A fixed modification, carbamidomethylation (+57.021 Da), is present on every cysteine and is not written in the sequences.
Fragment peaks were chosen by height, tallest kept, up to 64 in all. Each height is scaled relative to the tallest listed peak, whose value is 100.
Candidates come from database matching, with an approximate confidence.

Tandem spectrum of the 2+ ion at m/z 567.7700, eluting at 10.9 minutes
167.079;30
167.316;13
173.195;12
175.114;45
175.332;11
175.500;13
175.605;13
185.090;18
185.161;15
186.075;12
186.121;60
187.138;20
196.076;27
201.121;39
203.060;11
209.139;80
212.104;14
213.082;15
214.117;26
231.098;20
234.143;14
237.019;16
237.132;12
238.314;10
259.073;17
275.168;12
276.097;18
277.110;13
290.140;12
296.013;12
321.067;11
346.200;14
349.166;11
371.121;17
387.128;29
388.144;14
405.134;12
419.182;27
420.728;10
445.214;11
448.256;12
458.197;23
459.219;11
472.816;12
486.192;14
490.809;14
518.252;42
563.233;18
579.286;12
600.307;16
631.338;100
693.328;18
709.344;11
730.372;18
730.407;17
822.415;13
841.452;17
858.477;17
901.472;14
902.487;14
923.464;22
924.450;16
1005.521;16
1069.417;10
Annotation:
- y1 +R, 175.114
- y2 +D, 290.140
- y3 +E, 419.182
- y4 +V, 518.252
- y5 +I, 631.338
- y6 +V, 730.407
- y7 +Q, 858.477
- y8 +M[Oxidation], 1005.521
- b3 +EM[Oxidation]Q, 405.134
- y7-17, 841.452
- y7-18^2, 420.728
- b2-64, 213.082
- b2-18, 259.073
- b3-18, 387.128
- b4-18, 486.192
Match: EM[Oxidation]QVIVEDR (0.99)
PTMs: oxidation on M2 | Calculated mass: 1133.5387 Da | Share of listed intensity explained: 31% | Backbone bonds with an ion: 8 of 8 | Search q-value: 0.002 | Precursor neutral mass: 1133.525 Da

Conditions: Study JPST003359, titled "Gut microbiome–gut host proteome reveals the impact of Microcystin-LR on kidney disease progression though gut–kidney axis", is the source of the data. Sample details: treatment: microcystin-LR. For digestion, trypsin was used.